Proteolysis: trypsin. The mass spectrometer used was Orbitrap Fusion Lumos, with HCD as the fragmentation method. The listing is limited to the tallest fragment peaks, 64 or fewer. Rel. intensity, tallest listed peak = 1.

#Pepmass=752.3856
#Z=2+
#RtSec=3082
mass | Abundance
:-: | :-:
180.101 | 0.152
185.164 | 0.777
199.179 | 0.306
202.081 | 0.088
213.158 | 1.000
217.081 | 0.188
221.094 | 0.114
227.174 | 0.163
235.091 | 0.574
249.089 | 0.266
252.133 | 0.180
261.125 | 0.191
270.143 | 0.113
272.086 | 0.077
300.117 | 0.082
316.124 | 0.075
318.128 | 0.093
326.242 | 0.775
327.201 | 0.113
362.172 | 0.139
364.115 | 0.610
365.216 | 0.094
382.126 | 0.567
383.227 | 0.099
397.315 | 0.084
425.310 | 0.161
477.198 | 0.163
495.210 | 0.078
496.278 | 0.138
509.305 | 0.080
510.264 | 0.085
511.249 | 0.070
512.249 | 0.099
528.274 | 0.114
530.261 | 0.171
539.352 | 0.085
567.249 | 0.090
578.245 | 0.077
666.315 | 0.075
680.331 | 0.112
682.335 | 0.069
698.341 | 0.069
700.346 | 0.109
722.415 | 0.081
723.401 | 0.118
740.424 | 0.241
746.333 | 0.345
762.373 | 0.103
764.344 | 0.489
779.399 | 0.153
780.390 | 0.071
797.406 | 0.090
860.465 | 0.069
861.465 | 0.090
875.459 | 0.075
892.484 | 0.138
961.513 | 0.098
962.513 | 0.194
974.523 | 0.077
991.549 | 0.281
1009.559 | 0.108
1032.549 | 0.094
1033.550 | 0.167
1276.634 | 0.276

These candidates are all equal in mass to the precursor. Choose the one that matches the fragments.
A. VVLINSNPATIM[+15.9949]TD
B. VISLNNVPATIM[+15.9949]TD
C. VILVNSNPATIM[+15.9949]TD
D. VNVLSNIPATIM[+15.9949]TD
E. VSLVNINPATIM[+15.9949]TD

VILVNSNPATIM[+15.9949]TD, choice C.

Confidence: 99%
Fragment assignments: a2 185.164; internal-IL-CO 199.179; internal-NS 202.081; b2 213.158; y2-H2O 217.081; internal-M[+15.9949]T-CO 221.094; internal-IL 227.174; y2 235.091; internal-M[+15.9949]T 249.089; internal-PAT-H2O 252.133; internal-IM[+15.9949] 261.125; internal-PAT 270.143; internal-NSN 316.124; y3-CH4SO 318.128; b3 326.242; internal-LVN 327.201; internal-TIM[+15.9949] 362.172; y3-H2O 364.115; y3 382.126; internal-PATI 383.227; a4 397.315; b4 425.310; y4-H2O 477.198; y4 495.210; internal-PATIM[+15.9949] 530.261; b5 539.352; y5-H2O 578.245; y7-CH4SO 700.346; b7-H2O 722.415; b7-NH3 723.401; b7 740.424; y7-H2O 746.333; y7 764.344; b10-H2O 991.549; b10 1009.559